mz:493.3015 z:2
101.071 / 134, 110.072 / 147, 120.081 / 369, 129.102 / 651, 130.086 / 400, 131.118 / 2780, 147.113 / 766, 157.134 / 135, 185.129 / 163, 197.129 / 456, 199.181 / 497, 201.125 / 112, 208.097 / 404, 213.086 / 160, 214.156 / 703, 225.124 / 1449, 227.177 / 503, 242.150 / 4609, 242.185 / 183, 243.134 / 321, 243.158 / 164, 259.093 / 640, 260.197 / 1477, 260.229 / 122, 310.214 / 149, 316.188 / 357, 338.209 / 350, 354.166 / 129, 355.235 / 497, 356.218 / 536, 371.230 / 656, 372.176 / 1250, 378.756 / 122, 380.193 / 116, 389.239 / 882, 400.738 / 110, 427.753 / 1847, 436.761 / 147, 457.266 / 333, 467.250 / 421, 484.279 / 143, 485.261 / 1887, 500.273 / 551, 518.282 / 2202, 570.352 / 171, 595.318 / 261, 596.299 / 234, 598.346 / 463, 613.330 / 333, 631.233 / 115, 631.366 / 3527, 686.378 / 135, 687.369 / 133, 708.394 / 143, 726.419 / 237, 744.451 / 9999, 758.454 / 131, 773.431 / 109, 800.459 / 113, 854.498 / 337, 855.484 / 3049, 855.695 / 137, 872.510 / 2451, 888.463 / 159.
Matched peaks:
147.113  y1+ +K
260.197  y2+ +L
389.239  y3+ +E
518.282  y4+ +E
631.366  y5+ +I
316.188  y5++
744.451  y6+ +I
872.510  y7+ +Q
436.761  y7++
242.150  b2+ +IQ
355.235  b3+ +I
129.102  y1-H2O+
130.086  y1-NH3+
242.185  y2-H2O+
371.230  y3-H2O+
500.273  y4-H2O+
854.498  y7-H2O+
855.484  y7-NH3+
427.753  y7-H2O++
225.124  b2-NH3+
338.209  b3-NH3+
708.394  b6-H2O+
214.156  a2+
199.181  internal II-CO
227.177  internal II
243.134  internal IE
259.093  internal EE
354.166  internal IEE-H2O
356.218  internal IIE
372.176  internal IEE
484.279  internal QIIE
485.261  internal IIEE
101.071  immonium Q
Top hit: IQIIEELK
P(correct): 99%
Lower-ranked matches: none found
Modifications: none; Elemental formula: C45H80N10O14; Monoisotopic mass: 984.5855 Da; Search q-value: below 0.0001; From protein: Chromosome segregation protein (Celly_2408, F0RHF9); Species: Cellulophaga lytica; Neutral mass: 984.588 Da; Order not fixed by the main ion series: none

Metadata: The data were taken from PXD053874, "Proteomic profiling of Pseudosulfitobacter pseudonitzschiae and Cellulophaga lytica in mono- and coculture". Organisms in this study: Cellulophaga lytica and Pseudosulfitobacter pseudonitzschiae. The sample: material: cells from agar colonies; medium: RMAR agar (1.2% agar). Digest: trypsin. Peptides were fragmented with HCD and the spectra were recorded on Orbitrap Exploris 480.